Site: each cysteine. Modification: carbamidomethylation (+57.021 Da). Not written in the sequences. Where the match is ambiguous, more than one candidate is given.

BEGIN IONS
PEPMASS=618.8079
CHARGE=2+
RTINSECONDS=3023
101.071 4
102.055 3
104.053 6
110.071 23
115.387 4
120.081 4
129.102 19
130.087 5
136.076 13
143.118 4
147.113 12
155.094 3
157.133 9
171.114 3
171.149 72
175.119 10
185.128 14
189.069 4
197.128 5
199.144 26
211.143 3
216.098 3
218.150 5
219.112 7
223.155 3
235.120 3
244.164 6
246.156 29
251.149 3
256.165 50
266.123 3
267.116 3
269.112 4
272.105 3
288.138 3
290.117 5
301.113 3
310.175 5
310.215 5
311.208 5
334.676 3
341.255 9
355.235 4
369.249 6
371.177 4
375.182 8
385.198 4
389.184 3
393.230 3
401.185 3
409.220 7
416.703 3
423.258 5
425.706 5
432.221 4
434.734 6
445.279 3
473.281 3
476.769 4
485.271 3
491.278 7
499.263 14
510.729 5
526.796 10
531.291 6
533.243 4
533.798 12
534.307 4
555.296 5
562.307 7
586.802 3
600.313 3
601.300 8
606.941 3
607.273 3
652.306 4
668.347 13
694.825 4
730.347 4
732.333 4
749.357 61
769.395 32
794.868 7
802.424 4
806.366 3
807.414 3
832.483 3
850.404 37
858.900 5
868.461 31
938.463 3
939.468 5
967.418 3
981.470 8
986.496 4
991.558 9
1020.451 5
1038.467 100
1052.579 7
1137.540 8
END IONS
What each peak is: [(102.055, "E immonium"), (104.053, "M immonium"), (136.076, "Y immonium"), (171.149, "a2"), (189.069, "internal GM"), (199.144, "b2"), (246.156, "y2"), (256.165, "b3"), (272.105, "internal GMT-18"), (288.138, "internal VGM"), (290.117, "internal GMT"), (375.182, "y6^2+"), (389.184, "internal VGMT"), (409.220, "y3"), (416.703, "y7-18^2+"), (425.706, "y7^2+"), (510.729, "y9-18^2+"), (652.306, "y5"), (732.333, "y6-17"), (749.357, "y6"), (850.404, "y7"), (1020.451, "y9-18"), (1038.467, "y9"), (1137.540, "y10")]
Best match: VVGMTPNEYRA, almost certain, 99%
Mods: none; Calculated monoisotopic mass: 1235.5969 Da; Precursor mass error: +3.5 ppm; Share of listed intensity explained: 49%
Likely co-fragmented peptide: LAAIVTHVADAR/2 at m/z 618.86, with y1 175.119, b2 185.128, b4 369.249, y4 432.221, y5 531.291, y6 668.347, y7 769.395, y8 868.461, b10 991.558, y10 1052.579

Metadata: Digestion was done with trypsin. Instrument and fragmentation method: Orbitrap Exploris 480, HCD.